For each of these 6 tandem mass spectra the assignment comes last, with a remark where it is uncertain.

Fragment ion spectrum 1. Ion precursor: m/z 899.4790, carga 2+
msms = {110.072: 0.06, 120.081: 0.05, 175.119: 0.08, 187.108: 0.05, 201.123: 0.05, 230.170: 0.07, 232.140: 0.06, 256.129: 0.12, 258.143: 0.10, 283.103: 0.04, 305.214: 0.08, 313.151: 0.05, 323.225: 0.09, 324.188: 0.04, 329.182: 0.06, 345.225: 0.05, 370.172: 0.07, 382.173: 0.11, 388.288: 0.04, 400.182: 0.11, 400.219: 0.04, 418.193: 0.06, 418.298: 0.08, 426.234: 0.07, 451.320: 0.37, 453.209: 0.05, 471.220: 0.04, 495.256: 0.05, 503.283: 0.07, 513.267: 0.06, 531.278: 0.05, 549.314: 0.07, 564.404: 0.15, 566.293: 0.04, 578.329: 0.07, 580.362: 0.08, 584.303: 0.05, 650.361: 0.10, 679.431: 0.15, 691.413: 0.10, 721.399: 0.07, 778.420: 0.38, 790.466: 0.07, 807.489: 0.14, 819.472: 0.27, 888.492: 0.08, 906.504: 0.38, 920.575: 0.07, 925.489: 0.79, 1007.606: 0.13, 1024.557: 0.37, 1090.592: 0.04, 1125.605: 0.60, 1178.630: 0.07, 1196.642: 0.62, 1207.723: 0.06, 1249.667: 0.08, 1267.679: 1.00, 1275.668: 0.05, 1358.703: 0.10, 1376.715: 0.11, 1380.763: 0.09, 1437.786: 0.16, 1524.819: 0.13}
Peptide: SSVSGIAATVFGATGFLGR, probability 99%
Calculated mass: 1796.9421 Da; Matched intensity: 61%; Backbone bonds with an ion: 15 of 18; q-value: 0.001
Matched peaks:
- 175.119: y1
- 232.140: y2
- 345.225: y3
- 549.314: y5
- 650.361: y6
- 721.399: y7
- 778.420: y8
- 925.489: y9
- 1024.557: y10
- 1125.605: y11
- 1196.642: y12
- 1267.679: y13
- 1380.763: y14
- 1437.786: y15
- 1524.819: y16
- 418.193: b5
- 531.278: b6
- 1178.630: y12-H2O
- 256.129: b3-H2O
- 400.182: b5-H2O
- 513.267: b6-H2O
- 584.303: b7-H2O
- 503.283: a6
- 187.108: int SV
- 201.123: int TV
- 258.143: int SGI
- 329.182: int SGIA
- 120.081: Imm-F

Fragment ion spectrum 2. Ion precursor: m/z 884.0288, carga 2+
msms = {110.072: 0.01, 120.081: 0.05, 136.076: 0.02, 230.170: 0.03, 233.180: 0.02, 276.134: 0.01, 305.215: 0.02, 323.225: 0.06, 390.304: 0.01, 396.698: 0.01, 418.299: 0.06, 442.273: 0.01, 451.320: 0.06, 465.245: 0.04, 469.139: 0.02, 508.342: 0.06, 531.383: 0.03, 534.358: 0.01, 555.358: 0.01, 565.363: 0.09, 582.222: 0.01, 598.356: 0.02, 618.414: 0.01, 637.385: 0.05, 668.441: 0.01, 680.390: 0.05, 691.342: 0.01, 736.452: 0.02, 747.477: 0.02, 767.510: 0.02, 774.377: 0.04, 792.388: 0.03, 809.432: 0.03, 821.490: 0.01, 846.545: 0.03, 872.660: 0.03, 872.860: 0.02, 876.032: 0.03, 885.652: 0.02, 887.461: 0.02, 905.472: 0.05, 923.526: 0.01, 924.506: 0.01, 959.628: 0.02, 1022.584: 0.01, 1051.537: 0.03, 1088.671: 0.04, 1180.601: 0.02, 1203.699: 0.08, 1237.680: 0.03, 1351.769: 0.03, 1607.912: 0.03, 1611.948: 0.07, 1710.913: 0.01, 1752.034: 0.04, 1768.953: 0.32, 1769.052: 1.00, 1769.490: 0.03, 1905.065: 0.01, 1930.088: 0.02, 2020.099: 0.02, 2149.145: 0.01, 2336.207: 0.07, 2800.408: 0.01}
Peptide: (+304.21)-IISQVLEN(+0.98)NK(+304.21), probability 90%
Calculated mass: 1766.0435 Da; Matched intensity: 12%; Backbone bonds with an ion: 7 of 9; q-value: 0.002
Matched peaks:
- 451.320: y1
- 565.363: y2
- 680.390: y3
- 809.432: y4
- 418.299: b1
- 531.383: b2
- 618.414: b3
- 390.304: a1
- 305.215: tag ion

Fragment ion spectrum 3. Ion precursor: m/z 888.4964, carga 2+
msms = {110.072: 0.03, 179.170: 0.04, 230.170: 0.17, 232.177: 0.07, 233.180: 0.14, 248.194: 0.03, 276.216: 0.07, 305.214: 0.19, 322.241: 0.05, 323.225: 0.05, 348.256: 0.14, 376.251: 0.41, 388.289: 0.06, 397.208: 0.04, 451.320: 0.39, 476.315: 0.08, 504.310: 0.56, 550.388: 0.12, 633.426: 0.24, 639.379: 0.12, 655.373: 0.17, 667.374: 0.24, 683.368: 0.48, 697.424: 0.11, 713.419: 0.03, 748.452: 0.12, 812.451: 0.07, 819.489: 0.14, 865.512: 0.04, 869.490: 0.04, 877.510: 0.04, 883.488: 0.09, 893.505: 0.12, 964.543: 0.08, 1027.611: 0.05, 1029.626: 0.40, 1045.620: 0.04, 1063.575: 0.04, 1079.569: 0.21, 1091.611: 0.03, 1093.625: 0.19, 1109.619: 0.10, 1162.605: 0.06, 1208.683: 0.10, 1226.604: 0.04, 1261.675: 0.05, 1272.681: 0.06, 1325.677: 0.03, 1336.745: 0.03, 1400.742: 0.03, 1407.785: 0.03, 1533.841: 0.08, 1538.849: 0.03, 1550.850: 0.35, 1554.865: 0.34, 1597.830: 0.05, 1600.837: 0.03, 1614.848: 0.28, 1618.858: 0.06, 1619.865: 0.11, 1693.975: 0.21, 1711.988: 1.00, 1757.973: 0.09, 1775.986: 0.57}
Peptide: (+304.21)-AQYP(+15.99)IADM(+15.99)VK(+304.21), probability 70%; else other, probability 30%
Matched peaks:
- 451.320: y1
- 550.388: y2
- 697.424: y3
- 812.451: y4
- 883.488: y5
- 1109.619: y7
- 1272.681: y8
- 1400.742: y9
- 376.251: b1
- 504.310: b2
- 667.374: b3
- 893.505: b5
- 964.543: b6
- 1079.569: b7
- 1226.604: b8
- 1325.677: b9
- 633.426: y3-CH4SO
- 748.452: y4-CH4SO
- 819.489: y5-CH4SO
- 1045.620: y7-CH4SO
- 1091.611: y7-H2O
- 1208.683: y8-CH4SO
- 1336.745: y9-CH4SO
- 1162.605: b8-CH4SO
- 1261.675: b9-CH4SO
- 348.256: a1
- 476.315: a2
- 639.379: a3
- 865.512: a5
- 1775.986: p
- 305.214: tag ion

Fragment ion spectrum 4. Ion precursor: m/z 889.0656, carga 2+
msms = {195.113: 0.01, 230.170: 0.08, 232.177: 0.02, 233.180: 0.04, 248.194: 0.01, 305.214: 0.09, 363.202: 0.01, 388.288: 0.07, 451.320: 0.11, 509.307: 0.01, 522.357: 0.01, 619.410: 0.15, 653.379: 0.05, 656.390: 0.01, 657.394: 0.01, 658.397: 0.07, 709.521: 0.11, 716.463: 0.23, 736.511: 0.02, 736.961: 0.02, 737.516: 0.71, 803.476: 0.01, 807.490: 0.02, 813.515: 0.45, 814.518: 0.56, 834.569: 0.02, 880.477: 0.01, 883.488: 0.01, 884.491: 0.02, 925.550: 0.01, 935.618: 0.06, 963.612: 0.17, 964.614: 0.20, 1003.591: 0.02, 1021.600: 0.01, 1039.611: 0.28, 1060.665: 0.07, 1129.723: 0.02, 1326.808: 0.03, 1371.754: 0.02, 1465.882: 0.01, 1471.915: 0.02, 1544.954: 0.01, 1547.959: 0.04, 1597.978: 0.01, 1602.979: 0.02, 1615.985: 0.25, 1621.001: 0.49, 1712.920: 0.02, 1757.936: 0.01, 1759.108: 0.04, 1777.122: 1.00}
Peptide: (+304.21)-K(+304.21)PEPPPAK(+304.21) at M+1, probability 99%
Calculated mass: 1775.1127 Da; Matched intensity: 56%; Backbone bonds with an ion: 7 of 7; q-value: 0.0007
Matched peaks:
- 451.320: y1
- 522.357: y2
- 619.410: y3
- 716.463: y4
- 813.515: y5
- 1039.611: y7
- 737.516: b1
- 834.569: b2
- 963.612: b3
- 1060.665: b4
- 1021.600: y7-H2O
- 709.521: a1
- 935.618: a3
- 195.113: int PP
- 363.202: int PPPA
- 305.214: tag ion
- 814.518: y5 iso1
- 964.614: b3 iso1

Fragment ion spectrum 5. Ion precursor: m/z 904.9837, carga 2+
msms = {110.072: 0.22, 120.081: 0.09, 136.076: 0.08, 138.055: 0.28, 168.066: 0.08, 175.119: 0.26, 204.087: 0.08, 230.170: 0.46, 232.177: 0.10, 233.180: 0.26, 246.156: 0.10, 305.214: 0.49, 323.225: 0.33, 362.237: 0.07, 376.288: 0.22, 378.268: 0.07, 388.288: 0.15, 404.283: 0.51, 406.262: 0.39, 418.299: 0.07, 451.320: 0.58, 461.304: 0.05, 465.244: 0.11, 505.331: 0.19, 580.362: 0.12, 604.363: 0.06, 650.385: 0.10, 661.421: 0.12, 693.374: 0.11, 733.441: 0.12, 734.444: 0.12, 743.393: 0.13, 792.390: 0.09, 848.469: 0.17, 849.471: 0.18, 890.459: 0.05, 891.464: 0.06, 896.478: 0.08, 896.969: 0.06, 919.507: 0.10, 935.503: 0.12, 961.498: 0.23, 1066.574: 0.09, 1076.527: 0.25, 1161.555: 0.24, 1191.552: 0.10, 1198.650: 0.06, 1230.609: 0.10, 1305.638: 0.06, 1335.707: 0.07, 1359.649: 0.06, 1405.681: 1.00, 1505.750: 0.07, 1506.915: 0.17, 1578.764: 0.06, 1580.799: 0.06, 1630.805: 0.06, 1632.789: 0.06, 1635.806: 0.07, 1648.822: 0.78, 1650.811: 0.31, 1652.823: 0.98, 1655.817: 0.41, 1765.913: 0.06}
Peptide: (+304.21)-VTLDDAFM(+31.99)EK(+304.21), probability 90%
Calculated mass: 1807.9523 Da; Matched intensity: 39%; Backbone bonds with an ion: 9 of 9; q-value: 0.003
Matched peaks:
- 451.320: y1
- 580.362: y2
- 743.393: y3
- 890.459: y4
- 961.498: y5
- 1076.527: y6
- 1191.552: y7
- 1405.681: y9
- 404.283: b1
- 505.331: b2
- 733.441: b4
- 848.469: b5
- 919.507: b6
- 1066.574: b7
- 376.288: a1
- 896.478: p-NH3(2+)
- 120.081: Imm-F
- 305.214: tag ion
- 849.471: b5 iso1
- 891.464: y4 iso1

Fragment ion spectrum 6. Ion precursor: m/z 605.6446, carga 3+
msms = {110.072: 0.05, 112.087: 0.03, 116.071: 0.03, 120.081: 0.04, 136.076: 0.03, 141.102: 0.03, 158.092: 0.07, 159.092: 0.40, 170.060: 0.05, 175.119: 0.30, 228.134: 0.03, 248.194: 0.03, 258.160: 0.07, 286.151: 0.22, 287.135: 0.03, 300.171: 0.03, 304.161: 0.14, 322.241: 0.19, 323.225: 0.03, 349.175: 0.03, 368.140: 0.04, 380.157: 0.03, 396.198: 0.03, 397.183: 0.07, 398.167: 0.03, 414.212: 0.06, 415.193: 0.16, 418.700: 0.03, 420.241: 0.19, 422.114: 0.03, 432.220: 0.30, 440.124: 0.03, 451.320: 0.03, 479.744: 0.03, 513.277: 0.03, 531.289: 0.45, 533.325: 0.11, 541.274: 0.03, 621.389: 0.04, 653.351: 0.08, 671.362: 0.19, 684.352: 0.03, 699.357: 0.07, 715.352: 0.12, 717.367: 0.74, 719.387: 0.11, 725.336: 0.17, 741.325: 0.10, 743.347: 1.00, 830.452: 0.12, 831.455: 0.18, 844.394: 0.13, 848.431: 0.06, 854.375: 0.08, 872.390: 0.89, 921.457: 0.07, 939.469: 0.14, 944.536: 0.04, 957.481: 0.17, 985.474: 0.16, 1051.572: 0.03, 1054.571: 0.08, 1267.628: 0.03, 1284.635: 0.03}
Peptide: (+304.21)-DLADELLWVQER with an aluminium ion in place of three protons (+23.958 Da) (unlocalised), probability 90%
Matched peaks:
- 175.119: y1
- 304.161: y2
- 432.220: y3
- 531.289: y4
- 717.367: y5
- 830.452: y6
- 420.241: b1
- 533.325: b2
- 743.347: b4
- 872.390: b5
- 985.474: b6
- 1284.635: b8
- 158.092: y1-NH3
- 286.151: y2-H2O
- 287.135: y2-NH3
- 414.212: y3-H2O
- 415.193: y3-NH3
- 513.277: y4-H2O
- 699.357: y5-H2O
- 1054.571: y8-H2O
- 725.336: b4-H2O
- 854.375: b5-H2O
- 715.352: a4
- 844.394: a5
- 957.481: a6
- 228.134: int VQ
- 300.171: int LW
- 112.087: Imm-R-NH3
- 159.092: Imm-W

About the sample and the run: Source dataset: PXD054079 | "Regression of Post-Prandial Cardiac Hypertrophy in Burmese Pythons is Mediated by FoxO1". The biological source of the sample is Python bivittatus. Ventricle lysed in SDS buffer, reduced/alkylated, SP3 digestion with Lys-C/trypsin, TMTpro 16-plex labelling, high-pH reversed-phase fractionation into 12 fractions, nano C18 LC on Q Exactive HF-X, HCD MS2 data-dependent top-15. The peptides result from digestion with trypsin. The experiment used Q Exactive HF-X as its mass spectrometer. Fragment m/z values are singly charged equivalents where a charge could be assigned, and as recorded otherwise.